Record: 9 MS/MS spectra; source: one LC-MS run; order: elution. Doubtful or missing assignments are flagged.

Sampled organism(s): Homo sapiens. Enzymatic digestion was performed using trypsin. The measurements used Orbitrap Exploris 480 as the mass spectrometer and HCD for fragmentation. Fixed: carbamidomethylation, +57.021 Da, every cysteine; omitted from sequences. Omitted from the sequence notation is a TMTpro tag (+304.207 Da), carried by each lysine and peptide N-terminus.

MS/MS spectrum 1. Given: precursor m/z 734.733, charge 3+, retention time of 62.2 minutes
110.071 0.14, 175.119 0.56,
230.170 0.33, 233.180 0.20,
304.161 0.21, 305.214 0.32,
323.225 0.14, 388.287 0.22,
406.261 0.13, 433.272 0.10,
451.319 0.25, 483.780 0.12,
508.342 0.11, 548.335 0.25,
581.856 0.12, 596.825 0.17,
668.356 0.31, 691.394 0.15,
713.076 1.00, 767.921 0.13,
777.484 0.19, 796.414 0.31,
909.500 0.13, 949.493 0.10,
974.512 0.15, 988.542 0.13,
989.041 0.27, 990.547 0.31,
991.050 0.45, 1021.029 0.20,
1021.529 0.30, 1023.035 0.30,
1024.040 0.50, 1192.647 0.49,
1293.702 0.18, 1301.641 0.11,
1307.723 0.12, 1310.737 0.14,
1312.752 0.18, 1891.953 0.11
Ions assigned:
175.119,y1+
304.161,y2+
483.780,y5++
1192.647,y7+
596.825,y7++
1293.702,y8+
767.921,y10++
406.261,b1+
668.356,b3+
796.414,b4+
909.500,b5+
305.214,cleaved tag
Candidate: TFDQLTPEE[+14.0157]SKER [0.70]; else TFDQLTPEESKE[+14.0157]R [0.15]; else TFDQLTPE[+14.0157]ESKER [0.05]
Protein: Calumenin (CALU, O43852)

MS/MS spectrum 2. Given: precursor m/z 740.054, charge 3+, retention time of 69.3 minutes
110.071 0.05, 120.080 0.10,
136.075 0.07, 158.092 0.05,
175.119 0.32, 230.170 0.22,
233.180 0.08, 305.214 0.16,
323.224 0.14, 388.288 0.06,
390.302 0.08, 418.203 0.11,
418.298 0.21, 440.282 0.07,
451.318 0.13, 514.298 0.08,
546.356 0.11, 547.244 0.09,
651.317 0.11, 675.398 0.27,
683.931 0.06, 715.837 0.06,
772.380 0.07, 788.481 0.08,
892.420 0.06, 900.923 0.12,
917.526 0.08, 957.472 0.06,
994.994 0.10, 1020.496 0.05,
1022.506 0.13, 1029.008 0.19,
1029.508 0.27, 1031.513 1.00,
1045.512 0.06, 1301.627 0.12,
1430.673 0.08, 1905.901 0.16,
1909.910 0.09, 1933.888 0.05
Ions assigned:
175.119,y1+
1301.627,y11+
651.317,y11++
772.380,y13++
900.923,y15++
418.298,b1+
546.356,b2+
675.398,b3+
917.526,b5+
158.092,y1-NH3+
892.420,y15-NH3++
390.302,a1+
305.214,cleaved tag
Candidate: LQQ[+0.9840]ELDDLVVDLDNQR [0.35]; else LQQ[+0.9840]LEDDLVVDLDNQR [0.05]

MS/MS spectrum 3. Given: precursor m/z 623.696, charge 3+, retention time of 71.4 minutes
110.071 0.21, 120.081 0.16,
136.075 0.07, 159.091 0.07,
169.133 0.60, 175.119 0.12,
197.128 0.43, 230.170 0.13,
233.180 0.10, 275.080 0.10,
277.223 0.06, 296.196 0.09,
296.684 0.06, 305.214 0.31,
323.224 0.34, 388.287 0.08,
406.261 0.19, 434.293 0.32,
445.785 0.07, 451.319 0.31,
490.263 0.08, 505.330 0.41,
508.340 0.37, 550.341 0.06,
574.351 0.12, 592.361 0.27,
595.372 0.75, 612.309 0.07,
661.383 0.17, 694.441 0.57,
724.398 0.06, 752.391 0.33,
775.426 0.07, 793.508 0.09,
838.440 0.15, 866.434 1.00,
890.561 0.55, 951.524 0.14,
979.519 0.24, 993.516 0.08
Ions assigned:
451.319,y1+
508.340,y2+
595.372,y3+
694.441,y4+
793.508,y5+
890.561,y6+
445.785,y6++
406.261,b1+
505.330,b2+
592.361,b3+
752.391,b4+
866.434,b5+
979.519,b6+
434.293,y1-NH3+
550.341,y8-H2O++
574.351,b3-H2O+
724.398,a4+
838.440,a5+
951.524,a6+
169.133,internal PV-CO
197.128,internal PV
275.080,internal CN
296.196,internal PVV
305.214,cleaved tag
Candidate: TVSCNIPVVSGK [0.99]
Modified residues: only the fixed ones; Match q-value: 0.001; Protein: Fibrinogen beta chain (FGB, P02675); Order not shown by the fragments: none

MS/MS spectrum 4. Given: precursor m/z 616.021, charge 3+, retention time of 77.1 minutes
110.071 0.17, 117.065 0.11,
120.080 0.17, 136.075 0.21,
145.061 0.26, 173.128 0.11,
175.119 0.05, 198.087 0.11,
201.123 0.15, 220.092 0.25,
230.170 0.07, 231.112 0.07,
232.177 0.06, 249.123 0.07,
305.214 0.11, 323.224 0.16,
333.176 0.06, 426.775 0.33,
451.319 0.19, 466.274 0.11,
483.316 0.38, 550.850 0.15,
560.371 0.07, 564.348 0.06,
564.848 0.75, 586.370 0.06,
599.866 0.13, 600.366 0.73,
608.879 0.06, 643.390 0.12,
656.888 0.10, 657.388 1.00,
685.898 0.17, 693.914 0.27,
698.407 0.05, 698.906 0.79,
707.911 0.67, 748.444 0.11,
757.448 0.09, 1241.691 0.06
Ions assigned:
220.092,y3+
333.176,y4+
426.775,b2++
483.316,b3++
564.848,b4++
600.366,b5++
657.388,b6++
707.911,b7++
757.448,b8++
698.906,b7-H2O++
748.444,b8-H2O++
117.065,internal SG-CO
145.061,internal SG
173.128,internal TV-CO
201.123,internal TV
136.075,immonium Y
305.214,cleaved tag
Candidate: KDLYANTVLSGG [0.99]
Modified residues: only the fixed ones; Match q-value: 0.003; Order not shown by the fragments: K1-D2, S10-G12

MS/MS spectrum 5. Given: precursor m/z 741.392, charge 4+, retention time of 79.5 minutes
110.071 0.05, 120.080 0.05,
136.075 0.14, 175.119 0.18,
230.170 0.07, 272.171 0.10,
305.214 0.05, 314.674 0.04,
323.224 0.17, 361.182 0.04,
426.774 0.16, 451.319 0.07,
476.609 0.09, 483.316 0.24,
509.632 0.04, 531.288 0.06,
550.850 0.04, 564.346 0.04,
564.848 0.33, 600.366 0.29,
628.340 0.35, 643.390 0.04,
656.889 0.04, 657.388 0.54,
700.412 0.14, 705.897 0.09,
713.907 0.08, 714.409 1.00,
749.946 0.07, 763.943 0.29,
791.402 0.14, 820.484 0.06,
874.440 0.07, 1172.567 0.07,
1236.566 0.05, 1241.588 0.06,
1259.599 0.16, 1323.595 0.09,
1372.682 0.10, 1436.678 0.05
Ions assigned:
175.119,y1+
361.182,y3+
531.288,y5+
628.340,y6+
314.674,y6++
791.402,y7+
1236.566,y12+
1323.595,y13+
1436.678,y14+
426.774,b2++
483.316,b3++
564.848,b4++
600.366,b5++
657.388,b6++
714.409,b7++
763.943,b8++
820.484,b9++
874.440,y8-CH4SO+
1172.567,y12-CH4SO+
1259.599,y13-CH4SO+
1372.682,y14-CH4SO+
705.897,b7-NH3++
136.075,immonium Y
305.214,cleaved tag
Candidate: KDLYANNVLSGGT[-18.0106]TM[+15.9949]YPGIADR [0.40]; else KDLYANNVLSGGTT[-18.0106]M[+15.9949]YPGIADR [0.40]

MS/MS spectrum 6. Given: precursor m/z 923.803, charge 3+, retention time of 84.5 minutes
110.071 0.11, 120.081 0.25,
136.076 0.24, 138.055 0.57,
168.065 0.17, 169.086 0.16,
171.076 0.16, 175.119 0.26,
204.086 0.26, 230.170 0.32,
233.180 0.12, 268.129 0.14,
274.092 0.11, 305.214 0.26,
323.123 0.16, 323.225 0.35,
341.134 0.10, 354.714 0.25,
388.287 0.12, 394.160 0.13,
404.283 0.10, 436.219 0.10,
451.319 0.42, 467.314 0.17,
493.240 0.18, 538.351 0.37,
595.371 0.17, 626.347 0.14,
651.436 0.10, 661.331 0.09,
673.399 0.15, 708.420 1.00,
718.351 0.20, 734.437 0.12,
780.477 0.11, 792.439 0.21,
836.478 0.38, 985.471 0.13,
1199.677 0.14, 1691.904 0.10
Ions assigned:
451.319,y1+
538.351,y2+
651.436,y3+
780.477,y4+
734.437,b4+
120.081,immonium F
136.076,immonium Y
305.214,cleaved tag
Candidate: QTTVSN[+0.9840]SQQAYQ[+0.9840]EAFEISK [0.15]; else QTTVSN[+0.9840]SQ[+0.9840]QAYQEAFEISK [0.15]; else QTTVSN[+0.9840]SQQ[+0.9840]AYQEAFEISK [0.15]; else QTTVSNSQ[+0.9840]QAYQ[+0.9840]EAFEISK [0.10]

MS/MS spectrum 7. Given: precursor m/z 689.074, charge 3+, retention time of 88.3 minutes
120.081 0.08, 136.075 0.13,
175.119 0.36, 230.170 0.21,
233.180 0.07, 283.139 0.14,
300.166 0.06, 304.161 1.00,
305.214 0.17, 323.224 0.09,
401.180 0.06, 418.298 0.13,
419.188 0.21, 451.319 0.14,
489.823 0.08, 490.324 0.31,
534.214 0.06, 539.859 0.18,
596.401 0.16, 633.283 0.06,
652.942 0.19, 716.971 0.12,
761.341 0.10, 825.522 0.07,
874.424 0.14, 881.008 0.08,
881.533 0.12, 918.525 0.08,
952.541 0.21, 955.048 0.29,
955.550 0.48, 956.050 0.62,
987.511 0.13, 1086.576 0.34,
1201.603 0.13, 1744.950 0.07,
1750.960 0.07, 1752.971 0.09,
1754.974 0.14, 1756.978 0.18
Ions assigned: -
Candidate: none found

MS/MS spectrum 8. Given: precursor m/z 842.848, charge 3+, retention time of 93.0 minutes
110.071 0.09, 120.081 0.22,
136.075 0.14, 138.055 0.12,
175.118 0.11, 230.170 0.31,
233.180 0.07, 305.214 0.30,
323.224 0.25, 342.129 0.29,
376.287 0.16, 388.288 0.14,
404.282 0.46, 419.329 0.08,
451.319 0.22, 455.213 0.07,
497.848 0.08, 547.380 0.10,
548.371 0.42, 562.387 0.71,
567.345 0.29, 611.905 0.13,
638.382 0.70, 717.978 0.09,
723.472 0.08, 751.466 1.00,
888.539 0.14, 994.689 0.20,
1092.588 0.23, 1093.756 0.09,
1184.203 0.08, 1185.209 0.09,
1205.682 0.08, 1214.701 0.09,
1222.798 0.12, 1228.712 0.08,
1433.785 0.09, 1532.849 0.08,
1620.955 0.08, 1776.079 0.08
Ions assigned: -
Candidate: no confident match

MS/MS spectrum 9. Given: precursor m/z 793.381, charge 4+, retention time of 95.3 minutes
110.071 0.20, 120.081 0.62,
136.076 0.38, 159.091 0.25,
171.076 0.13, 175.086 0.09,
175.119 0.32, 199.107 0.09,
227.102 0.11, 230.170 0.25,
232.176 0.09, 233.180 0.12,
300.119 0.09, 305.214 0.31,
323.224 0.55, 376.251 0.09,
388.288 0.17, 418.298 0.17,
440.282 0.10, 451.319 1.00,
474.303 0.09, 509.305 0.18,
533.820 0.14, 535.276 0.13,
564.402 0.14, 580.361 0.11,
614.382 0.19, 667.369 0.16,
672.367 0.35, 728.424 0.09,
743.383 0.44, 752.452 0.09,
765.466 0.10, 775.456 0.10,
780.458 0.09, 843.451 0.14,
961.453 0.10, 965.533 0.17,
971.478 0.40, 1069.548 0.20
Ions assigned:
451.319,y1+
614.382,y2+
728.424,y3+
843.451,y4+
1069.548,y6+
535.276,y6++
509.305,b2+
672.367,b3+
971.478,b6+
199.107,internal PE-CO
227.102,internal PE
300.119,internal PSD
120.081,immonium F
136.076,immonium Y
159.091,immonium W
305.214,cleaved tag
Candidate: GFYPSDISVEWESN[+0.9840]GQPEN[+0.9840]NYK [0.70]; else GFYPSDISVEWESNGQ[+0.9840]PEN[+0.9840]NYK [0.05]